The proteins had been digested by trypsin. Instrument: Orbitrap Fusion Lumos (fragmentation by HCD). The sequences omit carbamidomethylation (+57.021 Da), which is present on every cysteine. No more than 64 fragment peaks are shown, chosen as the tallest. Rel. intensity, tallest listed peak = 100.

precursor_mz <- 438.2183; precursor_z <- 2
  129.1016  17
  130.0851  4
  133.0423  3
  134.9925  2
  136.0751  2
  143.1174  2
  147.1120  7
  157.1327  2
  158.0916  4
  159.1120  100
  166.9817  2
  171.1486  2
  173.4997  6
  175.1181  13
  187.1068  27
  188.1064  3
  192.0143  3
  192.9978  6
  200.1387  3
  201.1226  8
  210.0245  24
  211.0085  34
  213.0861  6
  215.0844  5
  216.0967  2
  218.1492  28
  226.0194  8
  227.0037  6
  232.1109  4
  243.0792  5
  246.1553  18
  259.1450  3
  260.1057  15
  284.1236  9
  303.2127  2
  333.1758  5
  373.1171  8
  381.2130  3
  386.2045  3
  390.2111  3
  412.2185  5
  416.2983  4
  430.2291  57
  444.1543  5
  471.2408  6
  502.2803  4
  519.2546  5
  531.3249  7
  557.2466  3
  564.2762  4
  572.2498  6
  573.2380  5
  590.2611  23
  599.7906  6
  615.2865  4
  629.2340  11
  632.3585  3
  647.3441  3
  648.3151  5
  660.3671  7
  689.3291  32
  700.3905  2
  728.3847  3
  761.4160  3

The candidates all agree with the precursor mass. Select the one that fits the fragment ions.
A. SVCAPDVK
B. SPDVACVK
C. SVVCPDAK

C, sequence SVVCPDAK. Compare the matched b and y ions: 3 for A, 1 for B and 7 for C.

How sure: 0.99
Marked peaks: 129.1016 y1-18 | 130.0851 y1-17 | 133.0423 C(cam) immonium | 147.1120 y1 | 159.1120 a2 | 187.1068 b2 | 200.1387 y2-18 | 201.1226 y2-17 | 213.0861 PD internal | 218.1492 y2 | 232.1109 VC-28 internal | 260.1057 VC internal | 284.1236 PDA internal | 333.1758 y3 | 373.1171 CPD internal | 412.2185 y4-18 | 430.2291 y4 | 444.1543 CPDA internal | 572.2498 y5-18 | 573.2380 y5-17 | 590.2611 y5 | 689.3291 y6